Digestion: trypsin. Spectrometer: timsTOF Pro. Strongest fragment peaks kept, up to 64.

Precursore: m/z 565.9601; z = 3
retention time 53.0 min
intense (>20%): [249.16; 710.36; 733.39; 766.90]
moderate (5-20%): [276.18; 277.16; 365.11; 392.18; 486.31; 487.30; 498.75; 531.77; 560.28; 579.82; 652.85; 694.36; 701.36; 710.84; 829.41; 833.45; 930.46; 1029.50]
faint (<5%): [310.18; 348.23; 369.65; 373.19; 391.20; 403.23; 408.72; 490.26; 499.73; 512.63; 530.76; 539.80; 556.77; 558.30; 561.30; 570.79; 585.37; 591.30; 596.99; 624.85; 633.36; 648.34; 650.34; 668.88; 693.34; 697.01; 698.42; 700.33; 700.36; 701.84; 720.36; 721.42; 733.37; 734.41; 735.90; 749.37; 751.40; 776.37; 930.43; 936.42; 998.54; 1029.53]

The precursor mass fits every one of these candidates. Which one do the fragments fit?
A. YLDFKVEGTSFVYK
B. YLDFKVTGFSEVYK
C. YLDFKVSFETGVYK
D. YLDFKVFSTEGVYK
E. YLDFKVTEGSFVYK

E - YLDFKVTEGSFVYK. b and y ions matched to peaks: 8 for A, 8 for B, 7 for C, 7 for D and 11 for E.

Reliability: secure, 99%
Fragment matches: b2 (277.16) | internal DFK (391.20) | b3 (392.18) | b8(2+) (498.75) | precursor-NH3(3+) (560.28) | b10(2+) (570.79) | y11(2+) (652.85) | y6 (700.36) | y12-H2O(2+) (701.36) | y12-NH3(2+) (701.84) | y12(2+) (710.36) | y13(2+) (766.90) | y7 (829.41) | y8 (930.46) | y9 (1029.53)